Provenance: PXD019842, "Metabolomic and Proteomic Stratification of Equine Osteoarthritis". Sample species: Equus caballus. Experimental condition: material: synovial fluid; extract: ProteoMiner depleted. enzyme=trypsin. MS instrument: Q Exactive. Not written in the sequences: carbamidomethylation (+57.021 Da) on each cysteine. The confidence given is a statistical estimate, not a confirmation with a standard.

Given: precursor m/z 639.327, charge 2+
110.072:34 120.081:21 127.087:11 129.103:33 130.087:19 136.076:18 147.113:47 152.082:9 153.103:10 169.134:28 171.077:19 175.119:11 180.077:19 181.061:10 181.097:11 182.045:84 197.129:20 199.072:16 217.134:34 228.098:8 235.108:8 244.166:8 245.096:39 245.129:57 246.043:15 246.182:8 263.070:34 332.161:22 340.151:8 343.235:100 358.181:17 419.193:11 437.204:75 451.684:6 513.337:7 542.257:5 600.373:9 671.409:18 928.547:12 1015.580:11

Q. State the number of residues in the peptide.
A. Peptide length = 13 residues.

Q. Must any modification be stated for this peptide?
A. Yes, the peptide has oxidation on M2.

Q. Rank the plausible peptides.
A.
* DM(ox)SGSLASGIPVK	0.99

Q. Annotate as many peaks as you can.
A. {"y1 +K": 147.11, "y2 +V": 246.18, "y3 +P": 343.24, "y5 +GI": 513.34, "y6 +S": 600.37, "y7 +A": 671.41, "y10 +GSL": 928.55, "y11 +S": 1015.58, "b2 +DM(ox)": 263.07, "y1-H2O": 129.10, "y1-NH3": 130.09, "b2-CH4SO": 199.07}

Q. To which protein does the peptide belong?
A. C4a anaphylatoxin (LOC100059239, A0A9L0R7H5), residues 392 to 404.

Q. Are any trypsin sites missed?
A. No, none.